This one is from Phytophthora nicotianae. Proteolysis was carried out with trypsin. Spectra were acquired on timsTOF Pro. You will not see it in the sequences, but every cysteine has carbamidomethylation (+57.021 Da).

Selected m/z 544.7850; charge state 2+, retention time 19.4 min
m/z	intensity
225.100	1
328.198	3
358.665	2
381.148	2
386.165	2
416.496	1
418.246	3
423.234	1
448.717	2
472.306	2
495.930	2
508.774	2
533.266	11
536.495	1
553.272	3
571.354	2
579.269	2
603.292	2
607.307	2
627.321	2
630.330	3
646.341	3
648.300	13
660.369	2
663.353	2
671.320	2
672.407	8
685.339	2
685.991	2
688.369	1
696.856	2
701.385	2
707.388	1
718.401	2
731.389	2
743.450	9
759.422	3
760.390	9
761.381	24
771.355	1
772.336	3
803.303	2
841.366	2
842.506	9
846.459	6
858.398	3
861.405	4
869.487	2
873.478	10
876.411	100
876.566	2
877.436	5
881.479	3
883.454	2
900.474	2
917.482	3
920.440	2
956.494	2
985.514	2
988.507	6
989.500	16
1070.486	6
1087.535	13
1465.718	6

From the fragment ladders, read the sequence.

The precursor at m/z 544.7850 with charge 2+ has a neutral mass of 1087.555 Da.

y ladder from the C-terminus, baseline water + proton = 19.018:
y? 418.246: +399.228 = an open gap
y? 533.266: +115.020 = D
y? 648.300: +115.034 = D
y? 761.381: +113.081 = L/I
y? 876.411: +115.030 = D
y? 989.500: +113.089 = L/I
From the end of the y ladder to the whole peptide (MH+): 99.06 = V

Result: VLDLDD[399.228 Da], incomplete where a mass is shown. L = Leu or Ile.

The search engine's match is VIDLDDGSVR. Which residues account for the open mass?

Gap 399.228 -> GSVR (399.223)
The whole peptide comes to 1087.551 Da, against 1087.555 measured.

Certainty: secure
Peak annotations: 418.246 is y4, 533.266 is y5, 648.300 is y6, 671.320 is b6, 761.381 is y7, 858.398 is y8-H2O, 876.411 is y8, 989.500 is y9